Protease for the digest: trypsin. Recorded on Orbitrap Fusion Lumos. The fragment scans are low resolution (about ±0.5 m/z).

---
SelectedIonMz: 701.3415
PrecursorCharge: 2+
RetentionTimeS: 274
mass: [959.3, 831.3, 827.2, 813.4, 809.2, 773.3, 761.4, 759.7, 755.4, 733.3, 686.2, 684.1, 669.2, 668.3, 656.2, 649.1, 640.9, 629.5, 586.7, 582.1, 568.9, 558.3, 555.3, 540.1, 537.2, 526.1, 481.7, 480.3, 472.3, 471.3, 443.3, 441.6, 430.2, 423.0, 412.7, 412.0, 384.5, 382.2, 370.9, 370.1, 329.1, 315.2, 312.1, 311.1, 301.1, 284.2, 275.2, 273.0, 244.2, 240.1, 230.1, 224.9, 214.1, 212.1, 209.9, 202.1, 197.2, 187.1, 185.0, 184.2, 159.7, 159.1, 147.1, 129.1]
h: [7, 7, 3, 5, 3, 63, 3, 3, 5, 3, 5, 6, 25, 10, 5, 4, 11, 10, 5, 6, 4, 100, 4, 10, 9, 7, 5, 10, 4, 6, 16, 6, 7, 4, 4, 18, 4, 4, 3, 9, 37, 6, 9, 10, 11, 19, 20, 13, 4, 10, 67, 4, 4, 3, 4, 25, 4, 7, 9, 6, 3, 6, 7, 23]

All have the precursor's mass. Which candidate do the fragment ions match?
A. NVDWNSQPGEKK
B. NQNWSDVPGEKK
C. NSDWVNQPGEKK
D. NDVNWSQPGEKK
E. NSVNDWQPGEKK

D, peptide NDVNWSQPGEKK. Number of matched b and y ions: 9 for A, 5 for B, 5 for C, 13 for D and 6 for E.

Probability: 99%
Ions assigned:
558.3 y(5)
230.1 b(2)
773.3 y(7)
329.1 b(3)
669.2 y(6)-NH3
202.1 a(2)
129.1 y(1)-H2O
275.2 y(2)
443.3 b(4) or y(4)-H2O
301.1 a(3)
311.1 b(3)-H2O
480.3 y(8) 2+
668.3 y(6)-H2O
537.2 y(9) 2+
147.1 y(1)
159.1 imm. W
755.4 y(7)-H2O
212.1 b(2)-H2O